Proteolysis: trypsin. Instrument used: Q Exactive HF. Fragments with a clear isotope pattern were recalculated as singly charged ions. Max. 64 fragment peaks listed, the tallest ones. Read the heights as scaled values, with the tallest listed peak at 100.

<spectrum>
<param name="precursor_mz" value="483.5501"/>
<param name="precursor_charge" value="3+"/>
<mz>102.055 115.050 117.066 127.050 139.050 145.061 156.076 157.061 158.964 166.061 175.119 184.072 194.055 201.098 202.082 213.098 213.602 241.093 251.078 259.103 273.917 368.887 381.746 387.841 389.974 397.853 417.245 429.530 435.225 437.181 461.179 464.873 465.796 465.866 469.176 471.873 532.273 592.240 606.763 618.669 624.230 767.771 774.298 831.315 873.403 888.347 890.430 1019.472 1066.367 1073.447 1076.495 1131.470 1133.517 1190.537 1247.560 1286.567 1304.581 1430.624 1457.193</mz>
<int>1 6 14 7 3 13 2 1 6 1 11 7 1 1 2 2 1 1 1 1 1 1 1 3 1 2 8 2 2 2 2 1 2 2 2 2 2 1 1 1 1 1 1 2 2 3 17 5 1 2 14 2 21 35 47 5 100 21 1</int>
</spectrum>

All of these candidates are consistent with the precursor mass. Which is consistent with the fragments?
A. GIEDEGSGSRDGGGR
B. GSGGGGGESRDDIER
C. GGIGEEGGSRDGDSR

GSGGGGGESRDDIER, listed as B.

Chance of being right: 99%
Peak assignments: 175.12 y1, 417.25 y3, 532.27 y4, 890.43 y7, 1019.47 y8, 1076.50 y9, 1133.52 y10, 1190.54 y11, 1247.56 y12, 1304.58 y13, 145.06 b2, 202.08 b3, 259.10 b4, 873.40 y7-NH3, 1286.57 y13-H2O, 127.05 b2-H2O, 184.07 b3-H2O, 241.09 b4-H2O, 117.07 a2, 115.05 internal GG, 102.06 imm(E)